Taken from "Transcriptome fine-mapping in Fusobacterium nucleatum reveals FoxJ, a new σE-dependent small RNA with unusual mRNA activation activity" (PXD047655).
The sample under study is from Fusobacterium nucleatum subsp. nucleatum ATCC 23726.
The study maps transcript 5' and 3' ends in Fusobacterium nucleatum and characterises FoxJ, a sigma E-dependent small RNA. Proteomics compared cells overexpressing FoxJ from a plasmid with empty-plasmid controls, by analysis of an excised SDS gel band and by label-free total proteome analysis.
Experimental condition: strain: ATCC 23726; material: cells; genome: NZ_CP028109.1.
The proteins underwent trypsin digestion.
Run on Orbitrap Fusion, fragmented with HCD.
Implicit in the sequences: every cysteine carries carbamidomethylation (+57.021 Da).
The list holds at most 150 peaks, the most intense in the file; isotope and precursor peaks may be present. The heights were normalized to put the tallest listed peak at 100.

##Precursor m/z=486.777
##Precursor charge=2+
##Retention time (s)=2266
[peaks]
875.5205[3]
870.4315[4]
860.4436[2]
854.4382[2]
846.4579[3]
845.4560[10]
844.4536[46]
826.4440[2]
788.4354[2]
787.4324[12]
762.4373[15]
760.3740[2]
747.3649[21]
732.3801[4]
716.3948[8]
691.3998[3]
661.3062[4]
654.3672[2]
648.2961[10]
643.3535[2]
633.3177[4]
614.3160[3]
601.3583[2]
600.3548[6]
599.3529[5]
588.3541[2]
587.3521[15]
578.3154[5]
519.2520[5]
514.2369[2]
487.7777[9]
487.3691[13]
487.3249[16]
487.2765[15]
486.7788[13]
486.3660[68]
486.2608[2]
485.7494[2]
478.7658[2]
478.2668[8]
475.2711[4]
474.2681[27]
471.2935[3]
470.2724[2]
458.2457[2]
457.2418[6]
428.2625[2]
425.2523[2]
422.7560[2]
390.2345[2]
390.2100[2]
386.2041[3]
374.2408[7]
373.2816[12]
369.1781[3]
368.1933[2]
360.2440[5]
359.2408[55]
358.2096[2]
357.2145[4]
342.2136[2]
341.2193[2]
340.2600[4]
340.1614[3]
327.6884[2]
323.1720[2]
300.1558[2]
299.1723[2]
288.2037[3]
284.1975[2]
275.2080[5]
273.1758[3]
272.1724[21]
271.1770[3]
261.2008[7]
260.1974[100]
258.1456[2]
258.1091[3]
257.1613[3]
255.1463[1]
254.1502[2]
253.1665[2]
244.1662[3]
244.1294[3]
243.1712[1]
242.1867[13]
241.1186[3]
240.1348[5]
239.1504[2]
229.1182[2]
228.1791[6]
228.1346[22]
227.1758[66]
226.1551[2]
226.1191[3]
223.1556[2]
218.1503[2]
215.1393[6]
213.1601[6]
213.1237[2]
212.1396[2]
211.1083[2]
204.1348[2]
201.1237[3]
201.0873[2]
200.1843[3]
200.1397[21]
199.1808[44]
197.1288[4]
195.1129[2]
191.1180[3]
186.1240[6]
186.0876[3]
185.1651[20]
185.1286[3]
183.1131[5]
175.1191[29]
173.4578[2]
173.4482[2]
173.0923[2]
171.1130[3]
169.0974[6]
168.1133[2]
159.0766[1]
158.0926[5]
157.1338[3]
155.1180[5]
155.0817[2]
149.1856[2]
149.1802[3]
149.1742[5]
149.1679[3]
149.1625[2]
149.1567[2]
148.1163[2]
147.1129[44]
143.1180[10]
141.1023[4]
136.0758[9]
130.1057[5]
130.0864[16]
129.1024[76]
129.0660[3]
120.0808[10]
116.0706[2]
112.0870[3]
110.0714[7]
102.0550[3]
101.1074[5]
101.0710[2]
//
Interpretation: KGAEIDALR (confidence 0.99)
Modified residues: none
Molecular formula: C41H73N13O14
Share of listed intensity explained: 28%
Cleavages seen: 8 of 8
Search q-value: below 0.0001
Protein match: Small ribosomal subunit protein uS3 (rpsC, Q8RIG1)
Position in protein: 81-89
Protein's organism: Fusobacterium nucleatum
Observed mass: 971.539 Da
Residues the ladder does not order: none
Matched peaks:
175.1191  y(1) +R
288.2037  y(2) +L
359.2408  y(3) +A
474.2681  y(4) +D
587.3521  y(5) +I
716.3948  y(6) +E
787.4324  y(7) +A
844.4536  y(8) +G
186.1240  b(2) +KG
257.1613  b(3) +A
386.2041  b(4) +E
614.3160  b(6) +ID
158.0926  y(1)-NH3
271.1770  y(2)-NH3
342.2136  y(3)-NH3
457.2418  y(4)-NH3
826.4440  y(8)-H2O
168.1133  b(2)-H2O
169.0974  b(2)-NH3
239.1504  b(3)-H2O
240.1348  b(3)-NH3
368.1933  b(4)-H2O
369.1781  b(4)-NH3
101.1074  a(1)
358.2096  a(4)
478.2668  precursor-NH3++
486.7788  precursor++
258.1091  int GAE
300.1558  int IDA
102.0550  E immonium
112.0870  R-NH3 immonium
360.2440  y(3) 13C
458.2457  y(4)-NH3 13C
475.2711  y(4) 13C
478.7658  precursor-NH3++ 13C
487.2765  precursor++ 13C
487.7777  precursor++ 13C2
588.3541  y(5) 13C
788.4354  y(7) 13C
845.4560  y(8) 13C
846.4579  y(8) 13C2